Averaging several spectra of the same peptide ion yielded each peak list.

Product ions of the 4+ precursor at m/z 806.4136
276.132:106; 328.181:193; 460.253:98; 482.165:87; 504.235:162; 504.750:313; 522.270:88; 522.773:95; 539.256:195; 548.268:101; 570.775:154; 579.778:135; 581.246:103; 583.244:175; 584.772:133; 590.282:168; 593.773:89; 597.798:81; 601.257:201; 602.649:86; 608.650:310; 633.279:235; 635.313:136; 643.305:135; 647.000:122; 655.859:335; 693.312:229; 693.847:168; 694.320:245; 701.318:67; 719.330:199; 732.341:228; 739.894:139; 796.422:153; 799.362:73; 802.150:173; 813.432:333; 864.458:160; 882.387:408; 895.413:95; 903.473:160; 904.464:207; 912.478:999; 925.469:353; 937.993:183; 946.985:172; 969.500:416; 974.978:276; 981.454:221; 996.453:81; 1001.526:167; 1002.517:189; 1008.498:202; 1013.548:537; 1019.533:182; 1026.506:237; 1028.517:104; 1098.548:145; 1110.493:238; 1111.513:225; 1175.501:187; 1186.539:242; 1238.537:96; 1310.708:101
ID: LVGHFLEETC(+57.02)VNPTFIINHPEIM(+15.99)SPLAK (prob. 0.90)
Modified residues: carbamidomethylation on C10 and oxidation on M23
Chemical formula: C146H228N36O42S2
Explained intensity: 42%
Cleavages seen: 10 of 27
Stretches of unproven order: L1-E7, P13-T14, I16-H19, E21-K28
Fragment matches:
b9-H2O(2+) 504.750
b10-H2O(2+) 584.772
b10(2+) 593.773
y16(3+) 608.650
b11(2+) 643.305
y13(2+) 739.894
b7 796.422
b14(2+) 799.362
parent-NH3(4+) 802.150
y14(2+) 813.432
y16-H2O(2+) 903.473
y8 904.464
y16(2+) 912.478
b8 925.469
y17(2+) 969.500
y9 1001.526
y9 13C 1002.517
b9-H2O 1008.498
b9 1026.506
b19(2+) 1111.513
b10 1186.539

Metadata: Taxon: Zea mays. MS2 fragmentation method: CID.